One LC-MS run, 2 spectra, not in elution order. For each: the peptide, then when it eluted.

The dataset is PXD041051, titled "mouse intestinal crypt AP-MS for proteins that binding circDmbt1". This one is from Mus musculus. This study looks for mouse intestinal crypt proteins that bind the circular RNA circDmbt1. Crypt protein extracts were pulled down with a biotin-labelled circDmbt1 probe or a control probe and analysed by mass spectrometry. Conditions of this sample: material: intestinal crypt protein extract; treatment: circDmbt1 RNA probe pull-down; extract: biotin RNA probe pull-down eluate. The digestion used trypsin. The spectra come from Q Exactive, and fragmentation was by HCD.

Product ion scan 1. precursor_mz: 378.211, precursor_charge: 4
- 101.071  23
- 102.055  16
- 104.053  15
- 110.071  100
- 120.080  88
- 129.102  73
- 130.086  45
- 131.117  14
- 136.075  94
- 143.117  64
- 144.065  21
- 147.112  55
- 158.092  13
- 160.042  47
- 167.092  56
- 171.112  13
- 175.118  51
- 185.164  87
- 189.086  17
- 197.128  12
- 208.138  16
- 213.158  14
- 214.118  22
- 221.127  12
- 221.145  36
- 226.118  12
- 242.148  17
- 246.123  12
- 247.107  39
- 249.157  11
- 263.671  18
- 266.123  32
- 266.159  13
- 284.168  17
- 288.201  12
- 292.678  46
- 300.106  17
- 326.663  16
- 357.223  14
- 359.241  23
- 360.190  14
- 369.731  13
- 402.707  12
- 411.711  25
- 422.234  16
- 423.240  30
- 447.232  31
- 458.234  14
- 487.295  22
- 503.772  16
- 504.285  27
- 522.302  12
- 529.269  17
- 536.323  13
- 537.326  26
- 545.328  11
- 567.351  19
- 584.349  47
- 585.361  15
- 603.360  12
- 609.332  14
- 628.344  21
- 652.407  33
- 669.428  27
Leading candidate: VIQYLAH(+57.02)VASSHK
Confidence: 90%
Marked peaks:
- 101.071  23 [imm Q]
- 102.055  16 [?]
- 104.053  15 [?]
- 110.071  100 [imm H]
- 120.080  88 [?]
- 129.102  73 [y1-H2O]
- 130.086  45 [y1-NH3]
- 131.117  14 [?]
- 136.075  94 [imm Y]
- 143.117  64 [?]
- 144.065  21 [?]
- 147.112  55 [y1]
- 158.092  13 [?]
- 160.042  47 [?]
- 167.092  56 [?]
- 171.112  13 [?]
- 175.118  51 [?]
- 185.164  87 [a2]
- 189.086  17 [?]
- 197.128  12 [?]
- 208.138  16 [?]
- 213.158  14 [b2]
- 214.118  22 [?]
- 221.127  12 [?]
- 221.145  36 [?]
- 226.118  12 [?]
- 242.148  17 [?]
- 246.123  12 [?]
- 247.107  39 [?]
- 249.157  11 [?]
- 263.671  18 [?]
- 266.123  32 [?]
- 266.159  13 [y2-H2O]
- 284.168  17 [y2]
- 288.201  12 [?]
- 292.678  46 [?]
- 300.106  17 [?]
- 326.663  16 [?]
- 357.223  14 [?]
- 359.241  23 [?]
- 360.190  14 [?]
- 369.731  13 [?]
- 402.707  12 [y7-H2O++]
- 411.711  25 [y7++]
- 422.234  16 [?]
- 423.240  30 [?]
- 447.232  31 [y8++]
- 458.234  14 [y4]
- 487.295  22 [?]
- 503.772  16 [y9++]
- 504.285  27 [b4]
- 522.302  12 [?]
- 529.269  17 [y5]
- 536.323  13 [?]
- 537.326  26 [?]
- 545.328  11 [?]
- 567.351  19 [?]
- 584.349  47 [?]
- 585.361  15 [?]
- 603.360  12 [?]
- 609.332  14 [?]
- 628.344  21 [y6]
- 652.407  33 [?]
- 669.428  27 [?]
Retention time: 31.5 min

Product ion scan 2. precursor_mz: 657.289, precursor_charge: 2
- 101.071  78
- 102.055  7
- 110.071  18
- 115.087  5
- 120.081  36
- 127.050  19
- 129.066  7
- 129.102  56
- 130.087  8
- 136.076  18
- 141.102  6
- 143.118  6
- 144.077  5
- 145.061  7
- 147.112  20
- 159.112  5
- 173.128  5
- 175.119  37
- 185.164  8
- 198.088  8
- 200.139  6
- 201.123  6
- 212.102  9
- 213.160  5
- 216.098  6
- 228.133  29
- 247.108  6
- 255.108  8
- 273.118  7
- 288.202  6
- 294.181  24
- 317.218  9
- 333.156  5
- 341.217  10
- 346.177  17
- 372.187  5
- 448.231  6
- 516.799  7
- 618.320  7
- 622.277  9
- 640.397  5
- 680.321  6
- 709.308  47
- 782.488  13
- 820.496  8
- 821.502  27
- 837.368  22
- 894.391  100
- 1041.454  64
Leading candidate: GSQFGQSC(+71.04)C(+57.02)LR
Confidence: 90%
Marked peaks:
- 101.071  78 [imm Q]
- 102.055  7 [?]
- 110.071  18 [?]
- 115.087  5 [?]
- 120.081  36 [imm F]
- 127.050  19 [b2-H2O]
- 129.066  7 [?]
- 129.102  56 [?]
- 130.087  8 [?]
- 136.076  18 [?]
- 141.102  6 [?]
- 143.118  6 [?]
- 144.077  5 [?]
- 145.061  7 [b2]
- 147.112  20 [?]
- 159.112  5 [?]
- 173.128  5 [?]
- 175.119  37 [y1]
- 185.164  8 [?]
- 198.088  8 [internal-SQ-H2O]
- 200.139  6 [?]
- 201.123  6 [?]
- 212.102  9 [?]
- 213.160  5 [?]
- 216.098  6 [internal-SQ]
- 228.133  29 [?]
- 247.108  6 [?]
- 255.108  8 [b3-H2O]
- 273.118  7 [b3]
- 288.202  6 [y2]
- 294.181  24 [?]
- 317.218  9 [?]
- 333.156  5 [internal-QFG]
- 341.217  10 [?]
- 346.177  17 [?]
- 372.187  5 [?]
- 448.231  6 [y3]
- 516.799  7 [?]
- 618.320  7 [?]
- 622.277  9 [y4]
- 640.397  5 [?]
- 680.321  6 [?]
- 709.308  47 [y5]
- 782.488  13 [?]
- 820.496  8 [?]
- 821.502  27 [?]
- 837.368  22 [y6]
- 894.391  100 [y7]
- 1041.454  64 [y8]
Retention time: 28.8 min